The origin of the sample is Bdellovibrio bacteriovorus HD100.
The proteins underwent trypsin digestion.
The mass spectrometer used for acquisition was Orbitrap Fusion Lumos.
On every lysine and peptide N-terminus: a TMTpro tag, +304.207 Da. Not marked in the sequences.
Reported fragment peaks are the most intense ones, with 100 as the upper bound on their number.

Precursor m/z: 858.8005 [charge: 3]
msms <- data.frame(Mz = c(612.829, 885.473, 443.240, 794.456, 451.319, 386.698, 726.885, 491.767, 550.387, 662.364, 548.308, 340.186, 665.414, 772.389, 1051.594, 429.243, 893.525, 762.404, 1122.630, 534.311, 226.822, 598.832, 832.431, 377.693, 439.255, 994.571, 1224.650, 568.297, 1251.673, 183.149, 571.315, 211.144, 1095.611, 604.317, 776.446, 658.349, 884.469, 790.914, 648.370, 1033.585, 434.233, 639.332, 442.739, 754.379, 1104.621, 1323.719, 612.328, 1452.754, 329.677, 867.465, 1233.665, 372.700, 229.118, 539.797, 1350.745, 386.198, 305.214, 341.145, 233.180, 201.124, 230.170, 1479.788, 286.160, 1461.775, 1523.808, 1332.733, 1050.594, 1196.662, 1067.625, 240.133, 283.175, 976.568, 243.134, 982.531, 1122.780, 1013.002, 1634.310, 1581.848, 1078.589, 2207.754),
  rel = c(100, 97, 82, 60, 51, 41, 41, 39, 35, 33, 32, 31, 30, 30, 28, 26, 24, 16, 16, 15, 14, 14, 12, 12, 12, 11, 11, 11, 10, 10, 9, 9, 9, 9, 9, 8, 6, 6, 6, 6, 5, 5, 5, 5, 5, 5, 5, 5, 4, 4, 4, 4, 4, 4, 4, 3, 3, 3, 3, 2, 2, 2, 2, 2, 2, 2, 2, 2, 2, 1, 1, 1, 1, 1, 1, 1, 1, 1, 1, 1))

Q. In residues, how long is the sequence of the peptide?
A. Length: 18 residues.

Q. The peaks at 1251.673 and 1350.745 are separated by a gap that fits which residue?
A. A residue mass of 99.068, that of valine (V), matches the observed gap of 99.072.

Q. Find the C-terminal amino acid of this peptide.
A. Residue: lysine (K).

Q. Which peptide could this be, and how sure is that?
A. EHSNLPIEVEAGTVEDVK
Confidence: confident, 98%

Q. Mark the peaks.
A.
183.149  internal-LP-CO
201.124  internal-TV
211.144  internal-LP
229.118  internal-EV
243.134  internal-IE
286.160  b2^2+
305.214  whole tag
329.677  b3^2+
340.186  internal-PIE
377.693  b4-H2O^2+
386.698  b4^2+
434.233  b5-H2O^2+
439.255  internal-PIEV
443.240  b5^2+
451.319  y1
491.767  b6^2+
539.797  b7-NH3^2+
548.308  b7^2+
550.387  y2
568.297  internal-PIEVE
571.315  b2
604.317  b8-NH3^2+
612.829  b8^2+
639.332  internal-PIEVEA
658.349  b3
662.364  b9^2+
665.414  y3
726.885  b10^2+
754.379  b4-H2O
762.404  b11^2+
772.389  b4
776.446  y4-H2O
790.914  b12^2+
794.456  y4
832.431  b13-H2O^2+
867.465  b5-H2O
885.473  b5
893.525  y5
976.568  y6-H2O
982.531  b6
994.571  y6
1013.002  b16^2+
1033.585  y7-H2O
1051.594  y7
1078.589  b7-NH3
1095.611  b7
1104.621  y8-H2O
1122.630  y8
1196.662  a8
1224.650  b8
1233.665  y9-H2O
1251.673  y9
1323.719  b9
1332.733  y10-H2O
1350.745  y10
1452.754  b10
1461.775  y11-H2O
1479.788  y11
1523.808  b11

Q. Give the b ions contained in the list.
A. b2, b3, b4, b5, b6, b7, b8, b9, b10, b11, b12 and b16.

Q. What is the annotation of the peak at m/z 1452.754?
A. Ion b10 is the peak at m/z 1452.754: the first 10 residues (EHSNLPIEVE), charge 1+.

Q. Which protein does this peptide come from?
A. Probable nicotinate-nucleotide pyrophosphorylase [carboxylating] (nadC, Q6MJL3), residues 180 to 197.

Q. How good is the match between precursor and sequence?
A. The deviation from the calculated m/z of 858.8017 is -1.4 ppm.